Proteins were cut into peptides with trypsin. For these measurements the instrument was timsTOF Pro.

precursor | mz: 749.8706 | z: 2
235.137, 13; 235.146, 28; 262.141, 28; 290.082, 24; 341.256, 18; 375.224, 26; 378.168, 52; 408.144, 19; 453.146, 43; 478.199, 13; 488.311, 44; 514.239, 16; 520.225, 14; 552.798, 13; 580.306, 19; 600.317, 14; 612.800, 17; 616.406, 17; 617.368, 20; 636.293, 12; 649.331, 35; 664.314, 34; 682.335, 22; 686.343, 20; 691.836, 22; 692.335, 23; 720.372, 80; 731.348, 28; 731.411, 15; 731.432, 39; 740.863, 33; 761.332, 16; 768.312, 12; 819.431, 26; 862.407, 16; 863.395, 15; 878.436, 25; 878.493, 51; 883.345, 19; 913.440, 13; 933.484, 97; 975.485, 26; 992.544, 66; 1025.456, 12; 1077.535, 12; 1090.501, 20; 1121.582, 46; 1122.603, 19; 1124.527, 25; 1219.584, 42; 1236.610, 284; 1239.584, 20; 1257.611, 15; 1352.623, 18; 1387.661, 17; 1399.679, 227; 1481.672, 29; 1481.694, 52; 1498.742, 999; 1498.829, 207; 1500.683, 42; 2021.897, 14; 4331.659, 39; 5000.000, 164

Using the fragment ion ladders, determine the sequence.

Precursor m/z = 749.8706, charge = 2+, neutral mass = 1497.727 Da.

y ions in order from the C-terminus, measured from water plus a proton (19.018):
y2 262.141: +243.123 = a gap, perhaps D + K, or R + S
y3 375.224: +113.083 = L/I
y4 488.311: +113.087 = L/I
y5 616.406: +128.095 = K
y6 731.432: +115.026 = D
y7 878.493: +147.061 = F
y8 992.544: +114.051 = N
y9 1121.582: +129.038 = E
y10 1236.610: +115.028 = D
y11 1399.679: +163.069 = Y
From: last y ion; to: whole peptide (MH+); difference: 99.05 = V

b series read N-terminus first; origin at a proton (1.007):
b? 378.168: +377.161 = residues left unassigned
b? 768.312: +390.144 = residues left unassigned
b? 883.345: +115.033 = D
b? 1124.527: +241.182 = a gap, perhaps K + L/I
b? 1352.623: +228.096 = a gap, perhaps D + L/I, or E + V, or M + P, or N + N
Subtract the last b ion from the whole peptide (MH+, less water): 128.10 = K

Given the precursor mass, the b ion at 1352.623 and the y ion at 262.141 break bonds that are 115.02 apart: D

VYDENFDKLIDK is the matched peptide, and its calculated mass is 1497.735 Da. These steps cannot tell L from I.

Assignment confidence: 0.90
Peak assignments: 235.146 = a2 | 262.141 = y2 | 375.224 = y3 | 378.168 = b3 | 488.311 = y4 | 616.406 = y5 | 691.836 = y11-NH3++ | 692.335 = y11-NH3++ isotope | 731.432 = y6 | 740.863 = prec-H2O++ | 768.312 = b6 | 878.493 = y7 | 883.345 = b7 | 992.544 = y8 | 1121.582 = y9 | 1124.527 = b9 | 1219.584 = b10-H2O | 1236.610 = y10 | 1352.623 = b11 | 1399.679 = y11 | 1498.742 = prec